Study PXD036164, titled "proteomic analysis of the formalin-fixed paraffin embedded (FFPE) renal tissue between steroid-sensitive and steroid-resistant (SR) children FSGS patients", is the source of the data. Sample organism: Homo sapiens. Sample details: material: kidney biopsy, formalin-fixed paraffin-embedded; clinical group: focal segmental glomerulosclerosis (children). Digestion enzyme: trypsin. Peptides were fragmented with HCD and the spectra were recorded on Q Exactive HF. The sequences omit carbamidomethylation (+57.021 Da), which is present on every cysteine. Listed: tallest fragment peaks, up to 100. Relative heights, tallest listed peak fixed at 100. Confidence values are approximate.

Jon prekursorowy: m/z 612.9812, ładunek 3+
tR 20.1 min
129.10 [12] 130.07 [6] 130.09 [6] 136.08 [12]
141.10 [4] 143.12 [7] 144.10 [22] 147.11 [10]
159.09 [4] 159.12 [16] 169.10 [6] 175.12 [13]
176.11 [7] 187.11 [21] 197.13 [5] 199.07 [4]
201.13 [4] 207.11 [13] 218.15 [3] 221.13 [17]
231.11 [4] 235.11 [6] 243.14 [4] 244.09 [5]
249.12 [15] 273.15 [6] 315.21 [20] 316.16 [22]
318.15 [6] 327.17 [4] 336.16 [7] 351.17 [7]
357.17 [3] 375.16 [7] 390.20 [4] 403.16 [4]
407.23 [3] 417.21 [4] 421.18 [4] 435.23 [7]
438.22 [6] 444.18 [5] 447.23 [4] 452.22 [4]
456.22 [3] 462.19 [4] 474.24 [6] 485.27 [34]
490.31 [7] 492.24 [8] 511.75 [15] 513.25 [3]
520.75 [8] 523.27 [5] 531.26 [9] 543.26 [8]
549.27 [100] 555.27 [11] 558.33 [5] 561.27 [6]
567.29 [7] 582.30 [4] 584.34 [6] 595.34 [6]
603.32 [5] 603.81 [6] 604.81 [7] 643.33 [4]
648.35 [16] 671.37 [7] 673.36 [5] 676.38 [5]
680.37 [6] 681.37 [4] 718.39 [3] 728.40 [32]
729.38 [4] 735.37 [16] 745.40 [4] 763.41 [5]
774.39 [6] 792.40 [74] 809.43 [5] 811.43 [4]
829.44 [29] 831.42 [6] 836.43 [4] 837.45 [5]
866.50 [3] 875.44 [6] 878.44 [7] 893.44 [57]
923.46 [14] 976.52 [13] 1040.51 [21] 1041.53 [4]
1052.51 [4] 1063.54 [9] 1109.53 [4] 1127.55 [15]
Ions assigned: y1-H2O at 129.10 | y1-NH3 at 130.09 | Y immonium at 136.08 | y1 at 147.11 | W immonium at 159.09 | b2-NH3 at 197.13 | y2-NH3 at 201.13 | y2 at 218.15 | y3 at 315.21 | b4 at 490.31 | b9-H2O 2+ at 523.27 | y6 at 558.33 | y7 at 673.36 | b5 at 676.38 | b6-H2O at 745.40 | b6 at 763.41 | y8 at 774.39 | y9 at 831.42 | b7 at 878.44 | b9 at 1063.54
Sequence: GK(+28.03)LYWSDQGTDSGVPAK
Match confidence: 35%
Not ruled out: none of these (prob. 65%)